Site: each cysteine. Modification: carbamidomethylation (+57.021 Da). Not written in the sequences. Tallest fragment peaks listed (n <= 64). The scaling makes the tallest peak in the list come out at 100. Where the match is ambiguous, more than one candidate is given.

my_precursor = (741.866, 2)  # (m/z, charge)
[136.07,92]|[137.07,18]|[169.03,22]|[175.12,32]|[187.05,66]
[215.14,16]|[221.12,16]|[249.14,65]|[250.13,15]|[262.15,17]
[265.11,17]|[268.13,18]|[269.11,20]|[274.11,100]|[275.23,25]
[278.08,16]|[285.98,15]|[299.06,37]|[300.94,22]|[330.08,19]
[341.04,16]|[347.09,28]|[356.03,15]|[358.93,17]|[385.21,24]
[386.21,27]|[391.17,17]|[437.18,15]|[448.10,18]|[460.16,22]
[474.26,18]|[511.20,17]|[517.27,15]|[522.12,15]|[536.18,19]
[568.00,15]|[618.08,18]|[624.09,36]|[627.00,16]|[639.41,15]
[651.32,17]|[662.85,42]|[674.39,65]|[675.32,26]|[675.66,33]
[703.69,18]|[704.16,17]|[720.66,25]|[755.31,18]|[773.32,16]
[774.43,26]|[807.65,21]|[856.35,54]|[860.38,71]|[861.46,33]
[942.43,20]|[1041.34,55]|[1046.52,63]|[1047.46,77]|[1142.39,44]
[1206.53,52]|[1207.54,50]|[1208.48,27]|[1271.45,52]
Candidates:
#1 YLCGESVTLADVR: firm, 99%
Mods: only the fixed ones
Molecular formula: C63H103N17O22S
Matched intensity: 29%
Cleavages seen: 8 of 12
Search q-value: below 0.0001
Protein: Glutathione S-transferase-like (Tery_2639, Q111J0)
Organism: Trichodesmium erythraeum
Neutral mass: 1481.717 Da
Residues the ladder does not order: Y1-L2, G4-E5, T8-L9, A10-D11
Assignments:
[136.07,92] ?|[137.07,18] ?|[169.03,22] ?|[175.12,32] y1|[187.05,66] ?
[215.14,16] ?|[221.12,16] ?|[249.14,65] a2|[250.13,15] ?|[262.15,17] ?
[265.11,17] ?|[268.13,18] ?|[269.11,20] ?|[274.11,100] y2|[275.23,25] ?
[278.08,16] ?|[285.98,15] ?|[299.06,37] ?|[300.94,22] ?|[330.08,19] ?
[341.04,16] ?|[347.09,28] ?|[356.03,15] ?|[358.93,17] ?|[385.21,24] ?
[386.21,27] ?|[391.17,17] ?|[437.18,15] b3|[448.10,18] ?|[460.16,22] y4
[474.26,18] ?|[511.20,17] ?|[517.27,15] ?|[522.12,15] ?|[536.18,19] ?
[568.00,15] ?|[618.08,18] ?|[624.09,36] ?|[627.00,16] ?|[639.41,15] ?
[651.32,17] ?|[662.85,42] ?|[674.39,65] y6|[675.32,26] y6+i|[675.66,33] ?
[703.69,18] ?|[704.16,17] ?|[720.66,25] ?|[755.31,18] ?|[773.32,16] y7
[774.43,26] ?|[807.65,21] ?|[856.35,54] ?|[860.38,71] y8|[861.46,33] y8+i
[942.43,20] ?|[1041.34,55] ?|[1046.52,63] y10|[1047.46,77] ?|[1142.39,44] ?
[1206.53,52] y11|[1207.54,50] ?|[1208.48,27] ?|[1271.45,52] ?

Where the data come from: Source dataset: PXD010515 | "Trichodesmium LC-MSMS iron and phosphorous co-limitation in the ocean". Origin (species): Trichodesmium erythraeum IMS101. The sample: strain: IMS101. enzyme=trypsin. Spectra were acquired on Orbitrap Fusion. Fragments were measured at unit resolution, so match them within 0.5 m/z.